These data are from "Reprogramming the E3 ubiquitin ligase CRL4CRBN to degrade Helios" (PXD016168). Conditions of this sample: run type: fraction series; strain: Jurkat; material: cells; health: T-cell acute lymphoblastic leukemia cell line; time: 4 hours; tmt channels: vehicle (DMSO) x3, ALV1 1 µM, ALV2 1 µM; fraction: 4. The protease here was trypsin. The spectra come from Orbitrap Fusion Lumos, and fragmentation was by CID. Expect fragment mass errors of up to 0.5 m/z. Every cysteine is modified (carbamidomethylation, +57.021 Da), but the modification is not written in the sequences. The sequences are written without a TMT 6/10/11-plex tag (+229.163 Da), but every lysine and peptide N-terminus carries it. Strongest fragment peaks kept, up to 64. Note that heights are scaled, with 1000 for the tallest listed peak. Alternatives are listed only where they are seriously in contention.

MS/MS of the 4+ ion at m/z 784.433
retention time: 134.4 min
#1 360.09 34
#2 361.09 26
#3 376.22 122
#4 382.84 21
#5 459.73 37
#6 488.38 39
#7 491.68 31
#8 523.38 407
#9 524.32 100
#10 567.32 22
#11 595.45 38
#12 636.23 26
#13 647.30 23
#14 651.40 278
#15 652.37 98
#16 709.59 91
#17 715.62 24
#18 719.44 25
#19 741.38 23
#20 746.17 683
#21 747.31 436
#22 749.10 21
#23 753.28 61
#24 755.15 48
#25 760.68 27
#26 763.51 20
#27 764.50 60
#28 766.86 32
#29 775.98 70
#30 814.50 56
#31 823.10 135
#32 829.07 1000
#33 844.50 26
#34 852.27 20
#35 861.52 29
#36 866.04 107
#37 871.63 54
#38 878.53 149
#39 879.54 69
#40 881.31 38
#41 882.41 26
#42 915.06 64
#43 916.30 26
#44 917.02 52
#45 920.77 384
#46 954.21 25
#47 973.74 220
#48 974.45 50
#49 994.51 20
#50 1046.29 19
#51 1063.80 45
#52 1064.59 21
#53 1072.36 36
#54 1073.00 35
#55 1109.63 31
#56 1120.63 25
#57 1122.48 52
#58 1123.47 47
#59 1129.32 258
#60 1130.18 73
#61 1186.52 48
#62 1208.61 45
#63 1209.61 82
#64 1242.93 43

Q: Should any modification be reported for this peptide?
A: The answer is no.

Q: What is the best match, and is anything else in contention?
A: GTMSLQAGASKPDENPTINLQFK [0.99]

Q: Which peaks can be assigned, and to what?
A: 746.17 b11 2+, 523.38 y2, 651.40 y3, 1129.32 b18 2+, 973.74 b15 2+, 878.53 y5, 823.10 y12 2+, 376.22 y1, 524.32 y2 M+1, 652.37 y3 M+1, 879.54 y5 M+1, 764.50 y4, 1208.61 y18 2+, 861.52 y5-NH3, 719.44 b5

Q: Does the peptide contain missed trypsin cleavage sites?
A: The peptide contains none.

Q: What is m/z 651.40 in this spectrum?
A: m/z 651.40, ion y3, the last 3 residues (QFK), charge 1+.

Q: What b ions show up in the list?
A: b5, b11, b15 and b18.

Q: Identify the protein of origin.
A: AP-3 complex subunit mu-2 (AP3M2, P53677), residues 356 to 378.